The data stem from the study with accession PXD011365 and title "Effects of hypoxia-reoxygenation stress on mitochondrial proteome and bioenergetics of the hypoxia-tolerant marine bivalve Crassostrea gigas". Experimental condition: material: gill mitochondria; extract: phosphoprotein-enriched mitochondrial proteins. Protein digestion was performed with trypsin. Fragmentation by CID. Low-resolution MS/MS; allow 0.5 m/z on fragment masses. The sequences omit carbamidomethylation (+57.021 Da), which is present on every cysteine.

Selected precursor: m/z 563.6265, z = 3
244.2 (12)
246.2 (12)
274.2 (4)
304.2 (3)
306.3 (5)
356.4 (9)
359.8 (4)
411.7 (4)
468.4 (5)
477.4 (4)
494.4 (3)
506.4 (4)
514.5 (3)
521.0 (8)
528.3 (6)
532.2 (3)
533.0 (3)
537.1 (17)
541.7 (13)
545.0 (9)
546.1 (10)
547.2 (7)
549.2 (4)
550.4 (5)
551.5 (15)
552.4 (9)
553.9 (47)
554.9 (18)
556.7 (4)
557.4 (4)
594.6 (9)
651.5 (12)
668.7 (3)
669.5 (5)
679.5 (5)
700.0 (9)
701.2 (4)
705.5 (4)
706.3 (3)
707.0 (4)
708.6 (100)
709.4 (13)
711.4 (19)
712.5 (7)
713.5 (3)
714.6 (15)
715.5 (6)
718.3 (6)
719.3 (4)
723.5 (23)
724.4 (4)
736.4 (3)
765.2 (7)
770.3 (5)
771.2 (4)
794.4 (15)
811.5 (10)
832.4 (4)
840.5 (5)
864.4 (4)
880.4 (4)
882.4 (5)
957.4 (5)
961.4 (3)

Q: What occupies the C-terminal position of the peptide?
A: It is lysine (K).

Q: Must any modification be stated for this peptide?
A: No, there is none to report.

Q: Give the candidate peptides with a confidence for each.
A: CLNNFSIEPLKEPK (prob. 0.99)

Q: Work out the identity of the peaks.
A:
244.2: y2
246.2: a2
274.2: b2
356.4: y6^2+
477.4: y8^2+
521.0: y9^2+
594.6: y10^2+
651.5: y11^2+
708.6: y12^2+
711.4: y6
712.5: y6 isotope
714.6: b12-18^2+
718.3: b6-18
723.5: b12^2+
736.4: b6
840.5: y7

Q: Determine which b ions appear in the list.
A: b2, b6 and b12.

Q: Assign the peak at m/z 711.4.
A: mz=711.4; ion=y6; description=the last 6 residues (PLKEPK), charge 1+

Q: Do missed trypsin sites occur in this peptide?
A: Missed sites: 1, after K11.

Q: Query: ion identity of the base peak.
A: You are looking at y12^2+ at m/z 708.6, which corresponds to the last 12 residues (NNFSIEPLKEPK), charge 2+.